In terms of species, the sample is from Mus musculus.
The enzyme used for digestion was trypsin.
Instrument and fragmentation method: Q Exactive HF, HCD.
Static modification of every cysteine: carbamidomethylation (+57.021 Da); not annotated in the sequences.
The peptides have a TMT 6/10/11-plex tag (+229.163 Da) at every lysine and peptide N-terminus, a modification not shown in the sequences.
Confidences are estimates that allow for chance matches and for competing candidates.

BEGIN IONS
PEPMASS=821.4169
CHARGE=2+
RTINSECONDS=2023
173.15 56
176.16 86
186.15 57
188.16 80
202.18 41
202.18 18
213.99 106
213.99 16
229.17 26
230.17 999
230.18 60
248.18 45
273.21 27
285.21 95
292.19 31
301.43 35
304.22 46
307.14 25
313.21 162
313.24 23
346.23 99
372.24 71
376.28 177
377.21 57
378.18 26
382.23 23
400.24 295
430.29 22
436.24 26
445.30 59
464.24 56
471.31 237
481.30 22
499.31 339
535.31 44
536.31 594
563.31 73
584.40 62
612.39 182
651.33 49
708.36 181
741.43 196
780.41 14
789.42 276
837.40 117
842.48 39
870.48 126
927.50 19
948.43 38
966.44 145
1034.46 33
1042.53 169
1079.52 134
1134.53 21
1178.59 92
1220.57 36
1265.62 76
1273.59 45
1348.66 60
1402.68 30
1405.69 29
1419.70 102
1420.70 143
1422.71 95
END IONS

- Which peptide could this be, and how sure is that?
  M[Oxidation]SVIEEGDCK
Estimated confidence: very high

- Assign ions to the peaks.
  y1+ at 376.28 | y2+ at 536.31 | y3+ at 651.33 | y4+ at 708.36 | y5+ at 837.40 | y6+ at 966.44 | y7+ at 1079.52 | y8+ at 1178.59 | y9+ at 1265.62 | b1+ at 377.21 | b2+ at 464.24 | b3+ at 563.31 | y6-H2O+ at 948.43 | b2-CH4SO+ at 400.24 | b3-CH4SO+ at 499.31 | b4-CH4SO+ at 612.39 | b5-CH4SO+ at 741.43 | b6-CH4SO+ at 870.48 | b7-CH4SO+ at 927.50 | b8-CH4SO+ at 1042.53 | a2+ at 436.24 | a3+ at 535.31 | parent-CH4SO++ at 789.42 | tag ion at 230.17

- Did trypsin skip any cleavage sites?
  The peptide contains none.

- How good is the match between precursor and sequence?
  Theory gives m/z 821.4150; the error is then +2.3 ppm.

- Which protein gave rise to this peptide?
  Glycogen phosphorylase, brain form (Pygb, Q8CI94), residues 429 to 438.